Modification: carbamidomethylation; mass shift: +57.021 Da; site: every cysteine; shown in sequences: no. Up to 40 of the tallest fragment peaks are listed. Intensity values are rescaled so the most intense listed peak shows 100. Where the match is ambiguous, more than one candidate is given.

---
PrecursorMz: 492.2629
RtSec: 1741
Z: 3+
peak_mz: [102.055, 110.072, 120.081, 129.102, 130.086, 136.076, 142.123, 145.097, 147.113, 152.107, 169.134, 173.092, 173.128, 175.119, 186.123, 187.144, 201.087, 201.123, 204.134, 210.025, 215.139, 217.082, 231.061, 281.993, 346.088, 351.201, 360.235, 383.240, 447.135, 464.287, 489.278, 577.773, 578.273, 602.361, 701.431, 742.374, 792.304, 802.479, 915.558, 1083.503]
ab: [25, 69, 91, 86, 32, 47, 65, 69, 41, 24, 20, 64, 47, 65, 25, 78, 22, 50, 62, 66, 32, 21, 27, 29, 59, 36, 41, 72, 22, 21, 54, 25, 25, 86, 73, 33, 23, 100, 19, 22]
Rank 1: LTDDDLTVIEGKR, probability 99%
Modified residues: none
Calculated monoisotopic mass: 1473.7675 Da
Intensity explained: 35%
Bonds covered: 8 of 12
Neutral mass: 1473.767 Da
Labelled peaks:
m/z 102.06: immonium E
m/z 175.12: y1
m/z 187.14: a2
m/z 215.14: b2
m/z 346.09: internal DDD
m/z 360.24: y3
m/z 447.14: internal TDDD
m/z 489.28: y4
m/z 602.36: y5
m/z 701.43: y6
m/z 802.48: y7
m/z 915.56: y8

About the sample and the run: Proteins were subjected to digestion with trypsin. Mass spectrometer Q Exactive HF, fragmentation HCD.